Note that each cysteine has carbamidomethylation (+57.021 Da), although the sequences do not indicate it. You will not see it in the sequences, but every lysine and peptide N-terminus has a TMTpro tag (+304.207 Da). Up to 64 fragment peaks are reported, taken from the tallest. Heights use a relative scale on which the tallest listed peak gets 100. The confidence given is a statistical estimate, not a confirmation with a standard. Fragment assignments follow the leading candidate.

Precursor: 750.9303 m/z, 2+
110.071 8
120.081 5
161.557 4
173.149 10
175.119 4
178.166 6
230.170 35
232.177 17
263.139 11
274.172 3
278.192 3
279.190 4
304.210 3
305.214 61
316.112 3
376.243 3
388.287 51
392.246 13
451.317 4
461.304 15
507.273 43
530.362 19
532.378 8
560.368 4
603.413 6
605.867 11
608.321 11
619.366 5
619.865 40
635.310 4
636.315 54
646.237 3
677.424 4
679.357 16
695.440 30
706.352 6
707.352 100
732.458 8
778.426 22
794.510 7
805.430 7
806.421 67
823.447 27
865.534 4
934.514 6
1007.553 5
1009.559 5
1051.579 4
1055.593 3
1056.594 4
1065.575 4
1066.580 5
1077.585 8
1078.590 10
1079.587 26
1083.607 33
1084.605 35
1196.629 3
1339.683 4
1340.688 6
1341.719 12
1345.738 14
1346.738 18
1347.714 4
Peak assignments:
  263.139 y2 +PF
  695.440 y3 +K
  794.510 y4 +V
  392.246 b1 +S
  507.273 b2 +D
  636.315 b3 +E
  707.352 b4 +A
  806.421 b5 +V
  619.865 b6++ +K
  608.321 a3
  679.357 a4
  778.426 a5
  316.112 internal DEA
  603.413 internal AVK
  732.458 internal EAVK
  120.081 immonium F
  305.214 intact tag
Sequence: SDEAVKPF [0.99]
Mods: only the fixed ones; Formula: C56[13C]14H111N11[15N]4O20; Calculated mass: 1499.8481 Da; Precursor mass error: -1.4 ppm; Explained intensity: 51%; Backbone bonds with an ion: 6 of 7; Protein: Fatty acid synthase (FASN, P49327); Organism: Homo sapiens; Observed mass: 1499.846 Da; Order taken from the database: P7-F8

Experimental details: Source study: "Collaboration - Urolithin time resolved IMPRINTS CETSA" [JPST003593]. The origin of the sample is Homo sapiens. Recorded for this sample: strain: HEK293; material: cells; fraction: 8. Proteins were proteolysed with trypsin. Acquisition: HCD on Q Exactive.